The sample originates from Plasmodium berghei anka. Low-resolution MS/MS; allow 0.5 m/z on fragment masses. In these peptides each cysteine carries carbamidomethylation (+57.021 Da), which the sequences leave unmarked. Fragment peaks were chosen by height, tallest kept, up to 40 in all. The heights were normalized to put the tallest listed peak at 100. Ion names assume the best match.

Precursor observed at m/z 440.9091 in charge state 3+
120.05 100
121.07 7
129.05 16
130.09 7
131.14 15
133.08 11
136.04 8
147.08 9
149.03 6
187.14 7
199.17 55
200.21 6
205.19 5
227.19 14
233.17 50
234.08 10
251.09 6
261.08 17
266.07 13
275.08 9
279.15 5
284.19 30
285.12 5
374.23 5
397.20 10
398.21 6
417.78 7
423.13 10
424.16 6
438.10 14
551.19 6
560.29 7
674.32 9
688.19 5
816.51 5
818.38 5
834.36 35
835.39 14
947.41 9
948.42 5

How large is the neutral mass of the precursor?
In daltons, 1319.705, from (m/z − 1.00728) × 3.

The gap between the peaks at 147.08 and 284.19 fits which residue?
It works out to 137.11, which fits histidine (H) (residue mass 137.06).

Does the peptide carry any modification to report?
No, there is none to report.

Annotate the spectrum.
y1 +K 147.08, y2 +H 284.19, y3 +I 397.20, y3++ 199.17, y4 +Y 560.29, y5 +N 674.32, y6 +C 834.36, y6++ 417.78, y7 +I 947.41, b2 +FI 261.08, b2++ 131.14, b3 +L 374.23, y1-H2O 129.05, y2-H2O 266.07, a2 233.17, immonium F 120.05, immonium Y 136.04, y6 iso1 835.39, y7 iso1 948.42

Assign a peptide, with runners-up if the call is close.
FILICNYIHK
Probability: 0.99

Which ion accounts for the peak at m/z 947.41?
m/z 947.41 corresponds to y7, i.e. the last 7 residues (ICNYIHK), charge 1+.